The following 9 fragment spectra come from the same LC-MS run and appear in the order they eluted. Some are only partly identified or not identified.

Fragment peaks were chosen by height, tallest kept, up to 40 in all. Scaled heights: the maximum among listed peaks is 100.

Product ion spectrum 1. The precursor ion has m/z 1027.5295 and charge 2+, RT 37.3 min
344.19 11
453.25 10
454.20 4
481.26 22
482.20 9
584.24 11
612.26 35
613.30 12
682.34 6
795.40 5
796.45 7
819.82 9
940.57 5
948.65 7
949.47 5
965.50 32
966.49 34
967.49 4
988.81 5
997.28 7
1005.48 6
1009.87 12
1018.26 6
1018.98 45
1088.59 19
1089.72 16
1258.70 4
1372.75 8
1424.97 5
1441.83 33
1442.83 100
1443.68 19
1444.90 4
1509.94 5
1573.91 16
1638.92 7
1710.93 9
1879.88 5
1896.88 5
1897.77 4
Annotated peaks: y5 (682.34); y6 (795.40); y8 (965.50); y12 (1441.83); b1 (344.19); b2 (481.26); b3 (612.26); b7 (1088.59); b9 (1258.70); b12++ (819.82); y8-NH3 (948.65); a2 (453.25); a3 (584.24); parent-H2O++ (1018.26); parent-NH3++ (1018.98); b2 iso1 (482.20); b3 iso1 (613.30); b7 iso1 (1089.72)
Candidates:
  (tmt)-NHMPYTDAVLHEIQR isolated at M+1	moderate, 75%
  (tmt)-NHMPYTDAVLHEIQ(deam)R	very low, 15%
  (tmt)-N(deam)HMPYTDAVLHEIQR	very low, 5%

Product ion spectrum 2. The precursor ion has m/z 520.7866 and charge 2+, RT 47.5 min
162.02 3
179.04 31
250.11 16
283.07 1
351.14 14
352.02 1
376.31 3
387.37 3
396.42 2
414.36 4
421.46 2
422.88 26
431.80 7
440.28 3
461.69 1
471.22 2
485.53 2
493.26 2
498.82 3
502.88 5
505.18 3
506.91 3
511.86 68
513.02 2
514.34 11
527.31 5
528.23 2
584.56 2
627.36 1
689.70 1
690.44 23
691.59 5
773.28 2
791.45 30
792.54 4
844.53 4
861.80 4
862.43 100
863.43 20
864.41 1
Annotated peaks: y1 (179.04); y2 (250.11); y3 (351.14); y4 (514.34); b2 (414.36); b3 (527.31); b4 (690.44); b5 (791.45); b6 (862.43); y1-NH3 (162.02); b2-H2O (396.42); b6-H2O (844.53); parent-H2O++ (511.86); y3 iso1 (352.02); b3 iso1 (528.23); b4 iso1 (691.59); b5 iso1 (792.54); b6 iso1 (863.43)
Candidates:
  (tmt)-LALYTAC(cam)	very high, 99%

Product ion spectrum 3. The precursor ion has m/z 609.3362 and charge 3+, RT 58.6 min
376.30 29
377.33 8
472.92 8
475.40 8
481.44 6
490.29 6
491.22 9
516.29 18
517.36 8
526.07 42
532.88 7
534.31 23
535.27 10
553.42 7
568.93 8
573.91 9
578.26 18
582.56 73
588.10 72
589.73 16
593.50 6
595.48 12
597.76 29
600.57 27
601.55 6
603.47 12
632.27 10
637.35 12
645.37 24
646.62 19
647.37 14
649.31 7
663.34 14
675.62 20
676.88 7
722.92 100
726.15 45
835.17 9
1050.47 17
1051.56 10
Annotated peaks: y1 (376.30); y3 (534.31); y4 (663.34); b6++ (490.29); b7 (1050.47); b7++ (526.07); b8++ (582.56); b10++ (675.62); b11++ (726.15); y3-H2O (516.29); y4-H2O (645.37); y7-H2O++ (472.92); parent-H2O+++ (603.47); y1 iso1 (377.33); y3 iso1 (535.27); b7 iso1 (1051.56)
Candidates:
  (tmt)-LEQYTN(deam)AIEGTK(tmt)	low, 60%
  (tmt)-LEQ(deam)YTNAIEGTK(tmt)	very low, 25%
  another sequence or form	very low, 15%

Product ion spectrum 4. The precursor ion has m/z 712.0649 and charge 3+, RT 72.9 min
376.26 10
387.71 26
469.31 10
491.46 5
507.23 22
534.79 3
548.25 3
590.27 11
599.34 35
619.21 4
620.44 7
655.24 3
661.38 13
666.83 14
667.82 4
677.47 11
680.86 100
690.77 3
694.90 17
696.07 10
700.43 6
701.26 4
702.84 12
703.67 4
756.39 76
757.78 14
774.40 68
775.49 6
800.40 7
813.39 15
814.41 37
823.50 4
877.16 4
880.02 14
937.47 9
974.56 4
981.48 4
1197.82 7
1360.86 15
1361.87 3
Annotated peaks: y1 (376.26); y2 (507.23); y3 (620.44); y4 (677.47); y5 (774.40); y5++ (387.71); y6 (937.47); y6++ (469.31); y10++ (661.38); b4 (700.43); b5 (813.39); b7 (981.48); b7++ (491.46); b8++ (534.79); b9 (1197.82); b9++ (599.34); b10 (1360.86); b10++ (680.86); b12++ (757.78); b13++ (814.41); b14++ (880.02); y5-H2O (756.39); b9-H2O++ (590.27); y5 iso1 (775.49); b10 iso1 (1361.87)
Candidates:
  (tmt)-HIYGLPASEYPGLMK(tmt)	very high, 99%

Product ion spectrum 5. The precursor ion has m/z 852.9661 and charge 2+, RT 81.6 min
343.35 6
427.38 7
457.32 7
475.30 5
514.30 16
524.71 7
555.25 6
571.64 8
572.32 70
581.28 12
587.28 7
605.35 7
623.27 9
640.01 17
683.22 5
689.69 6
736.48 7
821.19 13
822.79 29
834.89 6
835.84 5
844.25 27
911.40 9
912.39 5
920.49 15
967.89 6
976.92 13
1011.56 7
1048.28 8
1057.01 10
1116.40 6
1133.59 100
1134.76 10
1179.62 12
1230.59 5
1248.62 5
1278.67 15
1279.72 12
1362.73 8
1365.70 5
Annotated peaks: y11 (1133.59); y12 (1248.62); y13 (1362.73); b1 (343.35); b2 (457.32); b3 (572.32); b8 (1011.56); y12-H2O (1230.59); b3-NH3 (555.25); parent-H2O++ (844.25); y11 iso1 (1134.76)
Candidates:
  (tmt)-INN(deam)GLGIVFSNGNR	moderate, 75%
  another sequence or form	very low, 25%

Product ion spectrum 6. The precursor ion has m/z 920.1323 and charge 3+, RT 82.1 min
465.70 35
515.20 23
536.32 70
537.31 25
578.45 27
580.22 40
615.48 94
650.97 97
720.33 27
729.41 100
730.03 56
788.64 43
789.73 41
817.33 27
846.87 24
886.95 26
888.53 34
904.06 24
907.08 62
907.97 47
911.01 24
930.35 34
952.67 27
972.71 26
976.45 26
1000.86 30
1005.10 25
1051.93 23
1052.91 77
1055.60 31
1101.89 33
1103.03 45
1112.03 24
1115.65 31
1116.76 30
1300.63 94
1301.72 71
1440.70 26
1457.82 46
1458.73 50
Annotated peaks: y2 (536.32); y6 (952.67); y7 (1115.65); y11 (1457.82); y11++ (729.41); b5 (817.33); b6 (930.35); b10 (1300.63); b10++ (650.97); b19++ (1112.03); y11-NH3 (1440.70); y11-H2O++ (720.33); y2 iso1 (537.31); b10 iso1 (1301.72); y11 iso1 (1458.73)
Candidates:
  (tmt)-C(cam)EIQGLVEAAPGTSYSDTIC(cam)K(tmt) isolated at M+1	high, 90%

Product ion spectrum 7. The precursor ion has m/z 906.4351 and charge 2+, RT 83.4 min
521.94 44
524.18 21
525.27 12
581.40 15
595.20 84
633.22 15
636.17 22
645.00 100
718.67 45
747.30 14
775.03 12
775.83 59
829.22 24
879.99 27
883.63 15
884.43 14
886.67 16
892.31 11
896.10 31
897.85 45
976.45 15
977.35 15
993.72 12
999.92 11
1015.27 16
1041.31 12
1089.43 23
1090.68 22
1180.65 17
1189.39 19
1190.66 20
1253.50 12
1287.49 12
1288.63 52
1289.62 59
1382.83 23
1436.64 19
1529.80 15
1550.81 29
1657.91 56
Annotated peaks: b4 (633.22); b6 (829.22); b7 (976.45); b8 (1089.43); y9-H2O++ (581.40); parent-H2O++ (897.85)
Candidates:
  (tmt)-DAGC(cam)PVFLYEFQH	very low, 35%
  another sequence or form	moderate, 65%

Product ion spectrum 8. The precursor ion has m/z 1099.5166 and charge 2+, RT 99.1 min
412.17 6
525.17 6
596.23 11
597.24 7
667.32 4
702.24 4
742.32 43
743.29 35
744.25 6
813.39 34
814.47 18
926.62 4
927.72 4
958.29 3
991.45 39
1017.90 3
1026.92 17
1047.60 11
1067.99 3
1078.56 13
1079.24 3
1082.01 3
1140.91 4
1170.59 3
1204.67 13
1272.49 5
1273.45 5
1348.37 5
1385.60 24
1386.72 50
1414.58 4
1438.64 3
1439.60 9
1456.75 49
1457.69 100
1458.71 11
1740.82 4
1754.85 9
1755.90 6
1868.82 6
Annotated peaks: y6 (742.32); y7 (813.39); y8 (926.62); y10 (1204.67); b9 (1272.49); b10 (1385.60); b11 (1456.75); b11-H2O (1438.64); b11-NH3 (1439.60); y7 iso1 (814.47); b9 iso1 (1273.45)
Candidates:
  (tmt)-M(ox)NEDTGTDYLAPWQLAQ	high, 90%

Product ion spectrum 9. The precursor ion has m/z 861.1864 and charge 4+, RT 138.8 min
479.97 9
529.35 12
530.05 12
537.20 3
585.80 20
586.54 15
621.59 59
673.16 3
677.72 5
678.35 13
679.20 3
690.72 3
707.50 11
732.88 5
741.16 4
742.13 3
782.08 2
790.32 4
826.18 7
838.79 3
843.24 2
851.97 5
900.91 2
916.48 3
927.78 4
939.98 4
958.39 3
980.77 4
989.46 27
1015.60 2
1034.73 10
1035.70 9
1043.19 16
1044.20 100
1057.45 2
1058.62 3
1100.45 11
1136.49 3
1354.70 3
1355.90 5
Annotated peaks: y4 (537.20); y12++ (707.50); y18++ (1043.19); y19++ (1100.45); b6 (958.39); b6++ (479.97); b7 (1057.45); b7++ (529.35); b8++ (585.80); b9++ (621.59); b10 (1354.70); y18-H2O++ (1034.73)
Candidates:
  (tmt)-WVDTQVVLALPYDTPVPGYMNNTVNTM(ox)R isolated at M+2	very low, 25%
  (tmt)-WVDTQVVLALPYDTPVPGYMNN(deam)TVNTM(ox)R isolated at M+1	very low, 20%
  (tmt)-WVDTQVVLALPYDTPVPGYMN(deam)NTVNTM(ox)R isolated at M+1	very low, 10%
  (tmt)-WVDTQVVLALPYDTPVPGYM(ox)NNTVNTMR isolated at M+2	very low, 5%
  another sequence or form	low, 40%

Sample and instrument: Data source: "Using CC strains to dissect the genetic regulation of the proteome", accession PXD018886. organism=Mus musculus. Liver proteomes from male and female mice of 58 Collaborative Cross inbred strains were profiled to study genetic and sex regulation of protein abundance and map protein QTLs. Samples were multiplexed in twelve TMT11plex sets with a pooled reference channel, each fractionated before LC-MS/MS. Conditions of this sample: material: liver; strain: Collaborative Cross inbred strains (mixed); mixed: 10 Collaborative Cross mice of both sexes plus pooled reference channel. The digestion used trypsin. Note that the data were acquired on Orbitrap Fusion Lumos with CID fragmentation. Fragment masses are of low resolution, good to about 0.5 m/z.